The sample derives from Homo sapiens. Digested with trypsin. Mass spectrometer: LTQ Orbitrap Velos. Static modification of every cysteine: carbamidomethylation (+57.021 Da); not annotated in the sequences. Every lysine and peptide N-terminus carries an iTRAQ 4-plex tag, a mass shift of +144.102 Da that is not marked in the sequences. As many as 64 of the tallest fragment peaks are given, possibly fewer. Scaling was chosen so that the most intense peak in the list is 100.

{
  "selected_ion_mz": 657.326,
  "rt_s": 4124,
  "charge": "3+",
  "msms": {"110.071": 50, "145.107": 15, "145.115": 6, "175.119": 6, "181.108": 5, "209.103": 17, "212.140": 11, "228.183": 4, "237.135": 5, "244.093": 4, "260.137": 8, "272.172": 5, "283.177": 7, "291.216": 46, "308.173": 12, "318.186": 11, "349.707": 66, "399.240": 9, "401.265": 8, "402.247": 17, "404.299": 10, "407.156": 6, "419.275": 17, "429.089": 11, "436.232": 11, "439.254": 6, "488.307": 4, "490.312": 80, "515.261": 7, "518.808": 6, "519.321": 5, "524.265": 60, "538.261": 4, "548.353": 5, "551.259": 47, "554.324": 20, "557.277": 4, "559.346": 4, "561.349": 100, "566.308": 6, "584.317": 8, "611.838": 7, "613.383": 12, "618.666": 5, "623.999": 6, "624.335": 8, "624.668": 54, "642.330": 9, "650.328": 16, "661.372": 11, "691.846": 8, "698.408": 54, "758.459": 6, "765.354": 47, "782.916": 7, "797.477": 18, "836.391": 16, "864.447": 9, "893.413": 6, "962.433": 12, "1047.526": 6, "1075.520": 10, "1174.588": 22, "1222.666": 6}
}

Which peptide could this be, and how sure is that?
{"YGADVDAGS[Phospho]IVHAAQK": "near certain"}

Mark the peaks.
immonium H: 110.071
whole tag: 145.107
internal HA-CO: 181.108
internal HA: 209.103
internal VH: 237.135
internal GAD: 244.093
y1: 291.216
b1: 308.173
y5 2+: 349.707
y6 2+: 399.240
y2-H2O: 401.265
y2-NH3: 402.247
y2: 419.275
b3: 436.232
y3: 490.312
y9-H3PO4 2+: 518.808
b4: 551.259
y10-H3PO4 2+: 554.324
y4: 561.349
y11-H3PO4 2+: 611.838
precursor-H3PO4 3+: 624.668
b5: 650.328
y12-H3PO4 2+: 661.372
b13-H3PO4 2+: 691.846
y5: 698.408
b6: 765.354
y15-H3PO4 2+: 782.916
y6: 797.477
b7: 836.391
b8: 893.413
b9-H3PO4: 962.433
b10-H3PO4: 1075.520
b11-H3PO4: 1174.588
y11-H3PO4: 1222.666